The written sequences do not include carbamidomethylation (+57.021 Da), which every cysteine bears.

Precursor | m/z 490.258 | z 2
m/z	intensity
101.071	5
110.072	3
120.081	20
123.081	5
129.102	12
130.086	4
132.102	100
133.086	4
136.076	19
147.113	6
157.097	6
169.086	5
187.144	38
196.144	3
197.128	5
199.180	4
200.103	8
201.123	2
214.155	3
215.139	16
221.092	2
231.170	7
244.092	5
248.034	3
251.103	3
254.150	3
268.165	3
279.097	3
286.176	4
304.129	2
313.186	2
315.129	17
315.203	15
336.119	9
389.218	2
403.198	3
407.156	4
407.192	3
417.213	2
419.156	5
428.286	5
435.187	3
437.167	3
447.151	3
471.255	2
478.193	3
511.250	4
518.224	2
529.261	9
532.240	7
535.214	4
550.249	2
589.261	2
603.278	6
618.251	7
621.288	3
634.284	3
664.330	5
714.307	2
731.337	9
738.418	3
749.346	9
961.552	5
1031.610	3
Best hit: TIAQDYGVL (confident)
Mods: none
Molecular formula: C44H70N10O15
Monoisotopic mass: 978.5022 Da
Matched intensity: 65%
Bonds covered: 5 of 8
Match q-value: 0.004
Observed mass: 978.501 Da
Fragment assignments:
ion	m/z
immonium Q	101.071
internal GV-CO	129.102
y1	132.102
immonium Y	136.076
internal GV	157.097
a2	187.144
b2-H2O	197.128
internal AQ	200.103
b2	215.139
internal YG	221.092
y2	231.170
internal QD	244.092
internal DY-CO	251.103
b3-H2O	268.165
internal DY	279.097
b3	286.176
internal IAQ	313.186
internal AQD	315.129
internal DYG	336.119
internal QDY	407.156
internal DYGV	435.187
internal AQDY	478.193
b5-H2O	511.250
b5	529.261
b7-H2O	731.337
b7	749.346

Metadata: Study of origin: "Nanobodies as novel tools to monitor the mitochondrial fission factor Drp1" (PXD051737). The origin of the sample is Homo sapiens. Recorded for this sample: strain: U2OS; material: cell lysate pull-down (bound fraction); extract: nanotrap immunoprecipitation. The digesting enzyme was trypsin. MS instrument: Q Exactive HF. Fragments with a clear isotope pattern were recalculated as singly charged ions.